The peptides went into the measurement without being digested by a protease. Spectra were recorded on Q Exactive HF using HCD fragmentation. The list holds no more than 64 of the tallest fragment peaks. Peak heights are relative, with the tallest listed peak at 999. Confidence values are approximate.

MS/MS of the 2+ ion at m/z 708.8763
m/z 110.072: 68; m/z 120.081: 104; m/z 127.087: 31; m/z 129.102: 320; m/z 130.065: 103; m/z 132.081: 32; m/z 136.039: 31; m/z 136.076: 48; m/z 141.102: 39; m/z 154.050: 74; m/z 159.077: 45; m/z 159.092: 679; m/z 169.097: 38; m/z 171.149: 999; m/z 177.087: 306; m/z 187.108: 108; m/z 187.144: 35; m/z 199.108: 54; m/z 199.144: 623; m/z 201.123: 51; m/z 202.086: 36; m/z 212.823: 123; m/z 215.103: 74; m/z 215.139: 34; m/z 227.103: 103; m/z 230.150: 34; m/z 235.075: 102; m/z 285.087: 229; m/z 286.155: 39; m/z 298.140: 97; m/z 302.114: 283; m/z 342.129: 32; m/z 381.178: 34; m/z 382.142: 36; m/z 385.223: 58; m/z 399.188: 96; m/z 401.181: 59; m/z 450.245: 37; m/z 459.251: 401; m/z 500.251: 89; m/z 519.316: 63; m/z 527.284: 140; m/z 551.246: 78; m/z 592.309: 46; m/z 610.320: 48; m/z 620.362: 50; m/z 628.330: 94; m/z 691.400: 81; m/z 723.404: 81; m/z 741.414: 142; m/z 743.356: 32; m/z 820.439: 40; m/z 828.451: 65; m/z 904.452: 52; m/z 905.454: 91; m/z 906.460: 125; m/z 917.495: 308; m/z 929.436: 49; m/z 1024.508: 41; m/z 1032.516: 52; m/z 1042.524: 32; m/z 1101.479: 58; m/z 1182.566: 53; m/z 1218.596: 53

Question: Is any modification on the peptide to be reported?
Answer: Negative.

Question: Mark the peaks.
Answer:
177.087: y(2)
519.316: y(5)
620.362: y(6)
691.400: y(7)
820.439: y(8)
917.495: y(9)
459.251: y(9)^2+
1032.516: y(10)
1218.596: y(11)
199.144: b(2)
385.223: b(3)
500.251: b(4)
159.077: y(2)-H2O
450.245: y(9)-H2O^2+
171.149: a(2)
187.144: int. TI-CO
199.108: int. PE-CO
201.123: int. IS
215.139: int. TI
227.103: int. PE
230.150: int. TK
286.155: int. VW
298.140: int. PEA
302.114: int. WD
342.129: int. DPE
399.188: int. PEAT
401.181: int. VWD
527.284: int. PEATK
628.330: int. PEATKT
159.092: immonium W

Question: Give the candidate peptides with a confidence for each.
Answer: VVWDPEATKTISA, confident, 99%

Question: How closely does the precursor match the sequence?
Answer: The calculated value is m/z 708.8721, and the resulting error is +5.9 ppm.

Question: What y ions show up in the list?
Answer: y2, y5, y6, y7, y8, y9, y10 and y11.

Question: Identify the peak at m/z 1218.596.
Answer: The annotation at m/z 1218.596 is y(11), which stands for the last 11 residues (WDPEATKTISA), charge 1+.

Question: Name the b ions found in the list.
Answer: b2, b3 and b4.